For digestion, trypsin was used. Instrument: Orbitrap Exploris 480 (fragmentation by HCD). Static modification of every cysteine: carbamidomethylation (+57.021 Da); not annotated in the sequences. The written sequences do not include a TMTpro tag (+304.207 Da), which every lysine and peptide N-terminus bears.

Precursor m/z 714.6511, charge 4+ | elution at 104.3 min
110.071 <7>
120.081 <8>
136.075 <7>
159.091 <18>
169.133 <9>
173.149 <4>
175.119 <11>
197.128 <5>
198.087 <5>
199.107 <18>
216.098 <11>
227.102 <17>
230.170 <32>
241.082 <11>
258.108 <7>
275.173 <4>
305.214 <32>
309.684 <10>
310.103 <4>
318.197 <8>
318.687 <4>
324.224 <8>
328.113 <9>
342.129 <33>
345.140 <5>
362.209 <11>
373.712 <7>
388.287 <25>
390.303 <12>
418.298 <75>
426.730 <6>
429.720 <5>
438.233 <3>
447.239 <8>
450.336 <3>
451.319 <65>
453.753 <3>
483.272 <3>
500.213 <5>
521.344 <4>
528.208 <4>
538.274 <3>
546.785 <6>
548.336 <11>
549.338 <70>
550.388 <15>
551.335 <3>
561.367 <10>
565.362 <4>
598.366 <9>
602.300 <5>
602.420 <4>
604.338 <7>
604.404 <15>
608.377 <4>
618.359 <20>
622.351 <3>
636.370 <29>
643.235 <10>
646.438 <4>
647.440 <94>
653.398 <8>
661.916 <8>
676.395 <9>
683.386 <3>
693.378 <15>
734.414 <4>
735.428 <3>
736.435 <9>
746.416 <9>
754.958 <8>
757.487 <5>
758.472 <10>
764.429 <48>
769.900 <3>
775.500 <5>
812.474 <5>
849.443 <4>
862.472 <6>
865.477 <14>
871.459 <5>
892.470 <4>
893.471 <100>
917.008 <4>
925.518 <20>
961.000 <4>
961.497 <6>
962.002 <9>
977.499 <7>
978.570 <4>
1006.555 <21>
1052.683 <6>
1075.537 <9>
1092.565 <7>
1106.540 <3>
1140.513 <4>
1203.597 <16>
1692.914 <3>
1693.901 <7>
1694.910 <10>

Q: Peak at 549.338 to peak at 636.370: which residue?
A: Difference 87.032, in line with serine (S) (residue mass 87.032).

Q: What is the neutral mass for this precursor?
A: Subtract 1.00728 from the m/z and multiply the result by 4: 2854.575 Da.

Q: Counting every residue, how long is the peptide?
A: It has 16 residues.

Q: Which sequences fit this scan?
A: LMSQELPEDWDKQPVK
Probability: 99%

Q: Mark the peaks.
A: 893.471 b5 | 647.440 y3 | 418.298 b1 | 549.338 b2 | 451.319 y1 | 764.429 b4 | 342.129 int. PED | 305.214 tag ion | 636.370 b3 | 1006.555 b6 | 925.518 y10++ | 618.359 b3-H2O | 159.091 Imm-W | 199.107 int. PE-CO | 227.102 int. PE | 604.404 y5++ | 550.388 y2 | 865.477 a5 | 390.303 a1 | 216.098 int. SQ | 548.336 int. DK | 561.367 int. KQ | 758.472 y4-NH3 | 643.235 int. PEDWD | 746.416 b4-H2O | 1075.537 int. PEDWDK | 676.395 int. DKQ | 736.435 a4 | 169.133 int. PV-CO | 754.958 y7++ | 653.398 y6-NH3++ | 661.916 y6++ | 324.224 y3++ | 258.108 int. QE | 862.472 int. WDKQ | 757.487 y4-H2O | 197.128 int. PV | 812.474 y8++ | 198.087 int. SQ-H2O | 345.140 int. SQE | 775.500 y4 | 528.208 int. PEDW | 734.414 int. WDK | 521.344 a2 | 917.008 y10-NH3++ | 608.377 a3 | 849.443 int. DWDK

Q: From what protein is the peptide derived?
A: Protein disulfide-isomerase (P4HB, P07237), residues 355 to 370.